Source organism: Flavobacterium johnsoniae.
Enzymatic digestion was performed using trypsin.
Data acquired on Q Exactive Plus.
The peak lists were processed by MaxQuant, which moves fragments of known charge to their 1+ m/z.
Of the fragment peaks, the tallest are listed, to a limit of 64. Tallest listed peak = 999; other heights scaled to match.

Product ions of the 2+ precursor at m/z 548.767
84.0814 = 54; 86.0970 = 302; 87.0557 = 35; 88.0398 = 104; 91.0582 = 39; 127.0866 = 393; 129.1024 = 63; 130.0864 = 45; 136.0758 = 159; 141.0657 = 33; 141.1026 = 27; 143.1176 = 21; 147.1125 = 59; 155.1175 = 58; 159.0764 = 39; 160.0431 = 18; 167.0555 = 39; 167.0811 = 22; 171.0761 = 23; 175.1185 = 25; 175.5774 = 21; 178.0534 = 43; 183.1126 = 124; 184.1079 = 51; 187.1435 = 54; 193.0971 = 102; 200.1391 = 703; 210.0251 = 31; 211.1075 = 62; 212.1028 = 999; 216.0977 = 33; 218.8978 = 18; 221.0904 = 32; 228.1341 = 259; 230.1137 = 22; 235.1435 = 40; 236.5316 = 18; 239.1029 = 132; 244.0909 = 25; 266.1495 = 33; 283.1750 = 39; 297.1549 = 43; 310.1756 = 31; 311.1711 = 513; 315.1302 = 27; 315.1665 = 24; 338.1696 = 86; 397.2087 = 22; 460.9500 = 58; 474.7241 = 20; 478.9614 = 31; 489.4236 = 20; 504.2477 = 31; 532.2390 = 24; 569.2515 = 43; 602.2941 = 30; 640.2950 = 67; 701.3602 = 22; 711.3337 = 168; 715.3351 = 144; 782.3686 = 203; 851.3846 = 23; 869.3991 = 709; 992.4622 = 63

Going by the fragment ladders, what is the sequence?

With m/z 548.767 and charge 2+, the precursor has a neutral mass of 1095.519 Da.

Starting from water plus a proton (19.018), the y series reads from the C-terminus:
y1 147.1125: +128.0947 = K
y2 310.1756: +163.0631 = Y
y3 397.2087: +87.0331 = S
y 569.2515: +172.0428 = a gap that could be D + G
y 640.2950: +71.0435 = A
y 711.3337: +71.0387 = A
y 782.3686: +71.0349 = A
y 869.3991: +87.0305 = S
Last y ion to MH+: 227.13 = a gap that could be A + R, or L/I + N, or Q + V

b ions in order from the N-terminus, measured from a proton (1.007):
b2 228.1341: +227.1268 = a gap that could be A + R, or L/I + N, or Q + V
b3 315.1665: +87.0324 = S

The steps fix (227.1268 Da)SAAA(172.0428 Da)SYK, where a mass stands for residues that they leave open.

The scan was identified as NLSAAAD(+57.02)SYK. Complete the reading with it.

The gap of 227.1268 is NL, calculated 227.127.
The gap of 172.0428 is D(+57.02), calculated 172.048.
Peptide mass: 1095.520 Da (calculated).

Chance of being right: 90%
Fragment matches:
147.1125: y1
310.1756: y2
397.2087: y3
569.2515: y4
640.2950: y5
711.3337: y6
782.3686: y7
869.3991: y8
228.1341: b2
315.1665: b3
129.1024: y1-H2O
130.0864: y1-NH3
851.3846: y8-H2O
211.1075: b2-NH3
297.1549: b3-H2O
87.0557: a1
200.1391: a2
141.0657: int(SA-H2O)
159.0764: int(SA)
212.1028: int(SAA-H2O)
216.0977: int(AD(+57.02)-CO)
230.1137: int(SAA)
244.0909: int(AD(+57.02))
315.1302: int(AAD(+57.02))
84.0814: imm K-NH3
86.0970: imm L/I
136.0758: imm Y